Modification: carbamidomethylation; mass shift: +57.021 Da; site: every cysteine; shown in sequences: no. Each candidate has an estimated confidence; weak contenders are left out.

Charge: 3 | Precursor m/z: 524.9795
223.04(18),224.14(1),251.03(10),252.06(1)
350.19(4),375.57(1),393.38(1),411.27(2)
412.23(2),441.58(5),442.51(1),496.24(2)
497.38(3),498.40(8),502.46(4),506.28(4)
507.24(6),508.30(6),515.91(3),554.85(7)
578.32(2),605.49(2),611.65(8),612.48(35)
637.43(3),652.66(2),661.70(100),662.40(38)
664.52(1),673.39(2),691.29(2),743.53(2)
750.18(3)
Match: SYVDLLK[+4.0251]LEDVLR[+6.0201]
Probability correct: 0.99
Modified residues: a SILAC label on K7 and a heavy SILAC label on R13 | Precursor mass error: -0.1 ppm | Cleavages seen: 6 of 12 | Protein match: N-alpha-acetyltransferase 15, NatA auxiliary subunit (NAA15, Q9BXJ9) | Organism: Homo sapiens | Observed mass: 1571.917 Da | Stretches of unproven order: S1-Y2, K7-L8, E9-R13
What each peak is: 661.70 = y11++ | 612.48 = y10++ | 223.04 = a2+ | 251.03 = b2+ | 498.40 = y8++ | 554.85 = y9++ | 350.19 = b3+ | 637.43 = y5+ | 691.29 = b6+

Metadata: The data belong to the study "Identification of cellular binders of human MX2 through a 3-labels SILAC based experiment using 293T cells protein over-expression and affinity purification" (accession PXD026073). The biological source of the sample is Homo sapiens. The study searches for cellular proteins that bind the interferon-induced antiviral protein MX2 in human 293T cells. Tagged MX2, MX1, the MX2 R11-13A mutant, GFP or GFP fused to the MX2 amino-terminal domain, or empty vector were over-expressed in cells labelled by 3-plex SILAC, affinity purified, pooled and compared by binding protein ratios. Conditions of this sample: strain: 293T; material: cell lysate; extract: streptavidin affinity purification. Cleavage enzyme: trypsin. Instrument used: LTQ Orbitrap Velos. Fragment tolerance: 0.5 m/z.